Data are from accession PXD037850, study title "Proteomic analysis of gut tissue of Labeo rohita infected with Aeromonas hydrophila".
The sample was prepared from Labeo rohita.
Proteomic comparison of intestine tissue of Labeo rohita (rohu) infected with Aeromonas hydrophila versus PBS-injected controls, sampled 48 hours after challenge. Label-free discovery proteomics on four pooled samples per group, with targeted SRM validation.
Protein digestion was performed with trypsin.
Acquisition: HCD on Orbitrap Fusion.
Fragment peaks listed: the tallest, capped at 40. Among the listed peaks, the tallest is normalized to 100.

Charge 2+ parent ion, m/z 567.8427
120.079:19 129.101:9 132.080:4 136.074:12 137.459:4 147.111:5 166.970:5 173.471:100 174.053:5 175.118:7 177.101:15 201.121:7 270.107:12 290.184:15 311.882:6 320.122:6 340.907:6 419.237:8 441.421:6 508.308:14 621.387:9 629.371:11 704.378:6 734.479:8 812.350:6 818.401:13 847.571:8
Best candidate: ASELLLTFLK (0.99)
PTMs: none
Formula: C54H91N11O15
Mass error: +1.1 ppm
Share of listed intensity explained: 26%
Taxon: Labeo rohita
Residues the ladder does not order: A1-E3, T7-L9
Explained peaks:
120.079 19 immonium F
129.101 9 y1-H2O
132.080 4 n/a
136.074 12 n/a
137.459 4 n/a
147.111 5 y1
166.970 5 n/a
173.471 100 n/a
174.053 5 n/a
175.118 7 n/a
177.101 15 n/a
201.121 7 n/a
270.107 12 b3-H2O
290.184 15 n/a
311.882 6 n/a
320.122 6 n/a
340.907 6 n/a
419.237 8 n/a
441.421 6 n/a
508.308 14 y4
621.387 9 y5
629.371 11 n/a
704.378 6 n/a
734.479 8 y6
812.350 6 n/a
818.401 13 n/a
847.571 8 y7